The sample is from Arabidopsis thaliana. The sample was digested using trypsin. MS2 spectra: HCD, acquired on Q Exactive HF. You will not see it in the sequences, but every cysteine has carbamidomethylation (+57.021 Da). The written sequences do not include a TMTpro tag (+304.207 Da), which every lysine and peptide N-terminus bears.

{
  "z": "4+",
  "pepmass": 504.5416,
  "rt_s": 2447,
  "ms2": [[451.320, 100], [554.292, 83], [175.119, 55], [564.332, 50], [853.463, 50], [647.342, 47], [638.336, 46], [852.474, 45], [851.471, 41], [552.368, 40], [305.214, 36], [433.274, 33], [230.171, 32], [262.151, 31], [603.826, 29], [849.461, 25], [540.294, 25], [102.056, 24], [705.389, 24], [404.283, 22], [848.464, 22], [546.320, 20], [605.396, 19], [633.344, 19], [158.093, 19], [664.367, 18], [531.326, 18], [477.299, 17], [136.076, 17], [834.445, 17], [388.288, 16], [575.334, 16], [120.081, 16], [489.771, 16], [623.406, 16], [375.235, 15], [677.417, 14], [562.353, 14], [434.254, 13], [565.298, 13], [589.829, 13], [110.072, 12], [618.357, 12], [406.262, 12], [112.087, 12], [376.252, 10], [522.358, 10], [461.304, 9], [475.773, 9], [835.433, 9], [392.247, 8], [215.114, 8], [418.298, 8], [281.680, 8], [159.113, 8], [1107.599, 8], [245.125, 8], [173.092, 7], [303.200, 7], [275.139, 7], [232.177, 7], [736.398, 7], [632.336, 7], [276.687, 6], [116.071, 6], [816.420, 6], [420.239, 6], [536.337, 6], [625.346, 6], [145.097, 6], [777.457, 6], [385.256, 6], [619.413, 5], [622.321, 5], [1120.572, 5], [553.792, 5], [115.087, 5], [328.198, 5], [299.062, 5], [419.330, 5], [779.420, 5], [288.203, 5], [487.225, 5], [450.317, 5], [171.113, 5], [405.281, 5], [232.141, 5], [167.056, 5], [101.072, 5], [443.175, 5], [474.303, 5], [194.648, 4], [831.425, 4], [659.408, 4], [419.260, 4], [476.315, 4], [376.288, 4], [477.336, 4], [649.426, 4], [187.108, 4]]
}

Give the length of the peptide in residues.
Residues: 13.

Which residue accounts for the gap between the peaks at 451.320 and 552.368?
The peaks are 101.048 apart, matching threonine (T) with residue mass 101.048.

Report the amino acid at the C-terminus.
K = lysine.

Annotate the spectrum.
y1 +K 451.320; y2 +T 552.368; y2^2+ 276.687; y3 +A 623.406; b1 +E 434.254; b6^2+ 489.771; b7^2+ +E 554.292; b8^2+ +V 603.826; b9^2+ +S 647.342; y3-H2O 605.396; y3-H2O^2+ 303.200; y8-NH3^2+ 546.320; b3-NH3 736.398; b9-H2O^2+ 638.336; a1 406.262; immonium E 102.056; immonium R-NH3 112.087; immonium Y 136.076; intact tag 305.214

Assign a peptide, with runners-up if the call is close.
ERYPGAEVSVATK - 99%

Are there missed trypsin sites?
1 missed, following R2.